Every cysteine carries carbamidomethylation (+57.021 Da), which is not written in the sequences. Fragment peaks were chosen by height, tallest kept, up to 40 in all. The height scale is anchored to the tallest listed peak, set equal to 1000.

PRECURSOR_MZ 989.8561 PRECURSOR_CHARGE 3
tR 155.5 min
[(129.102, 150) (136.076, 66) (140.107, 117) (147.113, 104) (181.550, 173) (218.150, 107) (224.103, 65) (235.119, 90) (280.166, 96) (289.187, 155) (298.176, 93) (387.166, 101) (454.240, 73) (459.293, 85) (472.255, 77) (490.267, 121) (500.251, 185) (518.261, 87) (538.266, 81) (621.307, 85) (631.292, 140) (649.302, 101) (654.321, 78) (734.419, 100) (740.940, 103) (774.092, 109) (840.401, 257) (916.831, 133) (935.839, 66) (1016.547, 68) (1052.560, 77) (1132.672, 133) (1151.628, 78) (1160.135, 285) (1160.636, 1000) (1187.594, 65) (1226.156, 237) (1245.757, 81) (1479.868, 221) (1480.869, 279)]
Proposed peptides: {"YGPSLMPGGNKEAWPHIK(+56.03)TIFQGIAAK": "40%"}
Neutral mass: 2966.546 Da
Ions assigned: 129.102 (y1-H2O), 136.076 (immonium Y), 147.113 (y1), 218.150 (y2), 280.166 (int(PSL-H2O)), 289.187 (y3), 298.176 (int(PSL)), 387.166 (b4-H2O), 454.240 (int(PGGNK)), 459.293 (y5), 490.267 (a5), 500.251 (b5-H2O), 518.261 (b5), 621.307 (a6), 631.292 (b6-H2O), 649.302 (b6), 734.419 (y7), 1132.672 (y10), 1151.628 (y21-NH3++), 1160.135 (y21++), 1245.757 (y11), 1479.868 (y13), 1480.869 (y13 iso1)

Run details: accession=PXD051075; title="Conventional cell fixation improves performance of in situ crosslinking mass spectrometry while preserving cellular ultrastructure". The study's record names Escherichia coli and Homo sapiens. Conditions of this sample: strain: A549; material: cells; treatment: no fixation; dose: 1 mM labeling reagent; time: 30 min labeling; medium: Ham's F-12K with 10% FBS. enzyme=trypsin. Spectra were recorded on Orbitrap Eclipse using HCD fragmentation.